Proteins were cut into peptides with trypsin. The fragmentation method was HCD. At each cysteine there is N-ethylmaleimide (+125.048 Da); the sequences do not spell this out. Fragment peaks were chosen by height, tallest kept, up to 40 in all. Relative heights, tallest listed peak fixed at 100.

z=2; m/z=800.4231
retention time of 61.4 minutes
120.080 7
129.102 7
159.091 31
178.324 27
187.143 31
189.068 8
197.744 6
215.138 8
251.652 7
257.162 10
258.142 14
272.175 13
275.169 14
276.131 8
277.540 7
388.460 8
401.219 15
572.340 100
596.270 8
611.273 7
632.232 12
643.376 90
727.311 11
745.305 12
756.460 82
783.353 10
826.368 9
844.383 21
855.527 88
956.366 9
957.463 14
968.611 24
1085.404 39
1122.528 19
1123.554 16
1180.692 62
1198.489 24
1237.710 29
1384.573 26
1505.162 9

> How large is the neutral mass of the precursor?
A neutral mass of 1598.832 Da follows from (m/z − 1.00728) × 2.

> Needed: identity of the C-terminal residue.
Lysine, K.

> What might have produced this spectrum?
  MGSSGPDIVIAPSIQK - 0.99

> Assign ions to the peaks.
275.17 y2, 572.34 y5, 643.38 y6, 756.46 y7, 855.53 y8, 968.61 y9, 1180.69 y11, 1237.71 y12, 189.07 b2, 632.23 b7, 844.38 b9, 957.46 b10, 129.10 y1-H2O, 257.16 y2-H2O, 258.14 y2-NH3, 727.31 b8-H2O, 826.37 b9-H2O

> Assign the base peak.
m/z 572.340 corresponds to y5, i.e. the last 5 residues (PSIQK), charge 1+.

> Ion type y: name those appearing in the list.
y2, y5, y6, y7, y8, y9, y11 and y12.

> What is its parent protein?
DNA polymerase alpha subunit B (FGENESH: predicted gene_1.15, A0A0K3C3I5, Rhodotorula toruloides), residues 508 to 523; number of other genes with the same peptide: 2.

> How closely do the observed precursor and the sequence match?
theoretical_mz=800.4242; error=-1.3 ppm.